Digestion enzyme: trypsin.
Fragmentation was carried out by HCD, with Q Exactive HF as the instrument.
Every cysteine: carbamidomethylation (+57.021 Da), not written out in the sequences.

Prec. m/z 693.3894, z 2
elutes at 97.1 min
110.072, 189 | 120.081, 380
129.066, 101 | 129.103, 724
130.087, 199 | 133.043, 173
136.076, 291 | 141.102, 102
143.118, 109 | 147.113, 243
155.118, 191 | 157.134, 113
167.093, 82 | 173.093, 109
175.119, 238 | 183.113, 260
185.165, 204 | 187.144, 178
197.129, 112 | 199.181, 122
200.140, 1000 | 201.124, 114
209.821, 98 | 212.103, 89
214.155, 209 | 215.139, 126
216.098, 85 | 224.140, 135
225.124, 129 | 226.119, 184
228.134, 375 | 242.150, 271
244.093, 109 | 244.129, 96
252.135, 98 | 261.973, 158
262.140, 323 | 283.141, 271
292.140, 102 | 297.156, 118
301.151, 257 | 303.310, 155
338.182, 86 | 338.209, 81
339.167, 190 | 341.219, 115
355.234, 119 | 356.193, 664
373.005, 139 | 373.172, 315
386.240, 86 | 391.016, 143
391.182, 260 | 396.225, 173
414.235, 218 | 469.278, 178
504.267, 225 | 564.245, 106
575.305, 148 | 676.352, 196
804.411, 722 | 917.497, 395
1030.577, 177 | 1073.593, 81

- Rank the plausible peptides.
  1) NLQLLGATAIEDK (99%)

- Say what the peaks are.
  147.113: y1
262.140: y2
391.182: y3
504.267: y4
575.305: y5
676.352: y6
804.411: y8
917.497: y9
1030.577: y10
228.134: b2
356.193: b3
469.278: b4
129.103: y1-H2O
130.087: y1-NH3
244.129: y2-H2O
373.172: y3-H2O
338.182: b3-H2O
339.167: b3-NH3
200.140: a2
129.066: internal-GA
173.093: internal-AT
214.155: internal-LQ-CO
242.150: internal-LQ
301.151: internal-GATA
355.234: internal-LQL

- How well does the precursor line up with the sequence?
  The theoretical value, m/z 693.3854, yields a relative error of +5.8 ppm.

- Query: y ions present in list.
  y1, y2, y3, y4, y5, y6, y8, y9 and y10.

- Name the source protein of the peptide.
  Phospholipid-transporting ATPase IK (Atp8b3, Q6UQ17), residues 646 to 658 (shared; other genes: 1).

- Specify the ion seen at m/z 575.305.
  The ion y5 gives the peak at m/z 575.305; it corresponds to the last 5 residues (AIEDK), charge 1+.